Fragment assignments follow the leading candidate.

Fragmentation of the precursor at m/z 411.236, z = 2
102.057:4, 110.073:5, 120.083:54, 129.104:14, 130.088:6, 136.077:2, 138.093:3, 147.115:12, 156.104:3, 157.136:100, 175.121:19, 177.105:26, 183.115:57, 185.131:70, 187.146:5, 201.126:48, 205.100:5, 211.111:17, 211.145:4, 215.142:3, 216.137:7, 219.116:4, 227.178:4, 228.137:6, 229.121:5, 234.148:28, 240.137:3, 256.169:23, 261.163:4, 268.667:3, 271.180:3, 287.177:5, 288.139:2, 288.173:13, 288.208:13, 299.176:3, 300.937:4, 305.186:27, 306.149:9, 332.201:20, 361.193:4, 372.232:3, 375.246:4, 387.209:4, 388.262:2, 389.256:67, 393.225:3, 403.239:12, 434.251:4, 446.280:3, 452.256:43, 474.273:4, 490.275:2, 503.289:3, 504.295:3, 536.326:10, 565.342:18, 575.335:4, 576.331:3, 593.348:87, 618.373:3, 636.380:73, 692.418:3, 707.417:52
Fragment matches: a1 102.06 | imm(F) 120.08 | y1 175.12 | a2 201.13 | b2-H2O 211.11 | b2 229.12 | y4^2+ 268.67 | y2-NH3 271.18 | int(GFT-H2O) 288.14 | y5-H2O^2+ 288.17 | y2 288.21 | int(GFT) 306.15 | y3-NH3 372.23 | y3 389.26 | y4 536.33 | y5-H2O 575.34 | y5 593.35 | y6 692.42
Plausible peptides:
1) EVGFTLR, probability 99%
Theoretical neutral mass: 820.4443 Da | Explained intensity: 34% | Bond coverage: 6 of 6
Probable co-eluting peptide: LAAIFASK [z=2] - y1 147.12 | b2 185.13 | y2 234.15 | b3 256.17 | y3 305.19 | y4 452.26 | y5 565.34 | y6 636.38 | y7 707.42

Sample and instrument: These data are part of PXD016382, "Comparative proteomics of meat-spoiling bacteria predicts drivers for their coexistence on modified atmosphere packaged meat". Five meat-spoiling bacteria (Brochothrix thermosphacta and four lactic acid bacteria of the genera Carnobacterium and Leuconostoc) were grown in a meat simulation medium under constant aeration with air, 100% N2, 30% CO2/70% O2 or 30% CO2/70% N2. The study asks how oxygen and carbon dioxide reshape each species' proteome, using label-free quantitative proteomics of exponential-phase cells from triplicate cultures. Recorded for this sample: material: bacterial cells; medium: meat simulation medium; time: exponential growth phase. Proteolytic enzyme: trypsin. Instrument and fragmentation method: Q Exactive HF-X, HCD.